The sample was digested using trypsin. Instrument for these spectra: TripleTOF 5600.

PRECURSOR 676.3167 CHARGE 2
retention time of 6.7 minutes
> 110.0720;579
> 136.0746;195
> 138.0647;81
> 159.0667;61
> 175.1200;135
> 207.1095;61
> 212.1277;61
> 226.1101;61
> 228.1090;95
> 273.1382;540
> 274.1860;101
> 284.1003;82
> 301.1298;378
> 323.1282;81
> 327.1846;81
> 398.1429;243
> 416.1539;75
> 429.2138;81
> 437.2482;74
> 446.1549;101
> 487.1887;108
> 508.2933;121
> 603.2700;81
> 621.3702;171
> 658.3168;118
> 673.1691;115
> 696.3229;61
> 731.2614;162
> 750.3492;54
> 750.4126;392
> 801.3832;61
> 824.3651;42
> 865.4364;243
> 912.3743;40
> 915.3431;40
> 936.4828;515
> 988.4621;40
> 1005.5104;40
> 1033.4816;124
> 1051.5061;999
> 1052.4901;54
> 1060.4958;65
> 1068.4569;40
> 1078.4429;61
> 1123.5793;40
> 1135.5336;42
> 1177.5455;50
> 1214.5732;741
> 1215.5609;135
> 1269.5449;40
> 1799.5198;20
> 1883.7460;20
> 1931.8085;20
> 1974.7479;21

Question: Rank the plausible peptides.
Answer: HYDADEIAYVR, 99%

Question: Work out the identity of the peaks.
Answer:
110.0720: immonium H
136.0746: immonium Y
175.1200: y1
273.1382: a2
274.1860: y2
301.1298: b2
398.1429: b3-H2O
416.1539: b3
437.2482: y3
487.1887: b4
508.2933: y4
621.3702: y5
731.2614: b6
750.4126: y6
865.4364: y7
936.4828: y8
1033.4816: y9-H2O
1051.5061: y9
1078.4429: b9
1214.5732: y10

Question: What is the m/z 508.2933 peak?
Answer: That peak, m/z 508.2933, is y4: the last 4 residues (AYVR), charge 1+.

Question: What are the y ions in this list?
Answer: y1, y2, y3, y4, y5, y6, y7, y8, y9 and y10.

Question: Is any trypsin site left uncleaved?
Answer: Zero missed sites.